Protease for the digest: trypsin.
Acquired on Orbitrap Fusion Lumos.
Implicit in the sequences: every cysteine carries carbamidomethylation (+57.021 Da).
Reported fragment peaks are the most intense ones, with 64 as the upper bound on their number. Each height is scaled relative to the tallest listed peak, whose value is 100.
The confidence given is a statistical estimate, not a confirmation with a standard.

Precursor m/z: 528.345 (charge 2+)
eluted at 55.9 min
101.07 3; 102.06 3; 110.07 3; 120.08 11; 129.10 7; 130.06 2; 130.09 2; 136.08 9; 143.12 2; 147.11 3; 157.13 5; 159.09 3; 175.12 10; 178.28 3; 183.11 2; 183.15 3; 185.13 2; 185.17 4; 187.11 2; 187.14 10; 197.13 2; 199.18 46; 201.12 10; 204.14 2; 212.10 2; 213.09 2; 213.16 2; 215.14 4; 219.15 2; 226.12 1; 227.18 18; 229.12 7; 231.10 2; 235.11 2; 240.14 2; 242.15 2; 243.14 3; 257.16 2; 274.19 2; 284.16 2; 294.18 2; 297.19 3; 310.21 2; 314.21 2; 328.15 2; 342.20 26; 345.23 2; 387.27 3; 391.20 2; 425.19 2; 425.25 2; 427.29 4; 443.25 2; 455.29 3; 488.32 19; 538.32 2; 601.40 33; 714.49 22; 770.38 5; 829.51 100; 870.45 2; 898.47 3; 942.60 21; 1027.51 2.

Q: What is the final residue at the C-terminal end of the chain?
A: R (arginine).

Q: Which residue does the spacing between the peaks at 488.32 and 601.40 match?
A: Delta = 113.08; match: leucine or isoleucine (L/I) (residue mass 113.08).

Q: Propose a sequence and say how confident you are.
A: {"ILDLITIVR": "almost certain, 99%"}

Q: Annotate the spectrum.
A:
175.12	y1+
274.19	y2+
387.27	y3+
488.32	y4+
601.40	y5+
714.49	y6+
829.51	y7+
942.60	y8+
227.18	b2+
342.20	b3+
455.29	b4+
257.16	y2-NH3+
199.18	a2+
314.21	a3+
427.29	a4+
185.17	internal IV-CO
187.14	internal IT-CO
197.13	internal IT-H2O
201.12	internal LD-CO
213.16	internal IV
215.14	internal IT
229.12	internal LD
443.25	internal DLIT

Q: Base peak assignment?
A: The peak at m/z 829.51 is the ion y7+, which here means the last 7 residues (DLITIVR), charge 1+.

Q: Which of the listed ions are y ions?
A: y1, y2, y3, y4, y5, y6, y7 and y8.

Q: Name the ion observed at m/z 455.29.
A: At m/z 455.29 the ion is b4+, which denotes the first 4 residues (ILDL), charge 1+.

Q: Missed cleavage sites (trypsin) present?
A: None.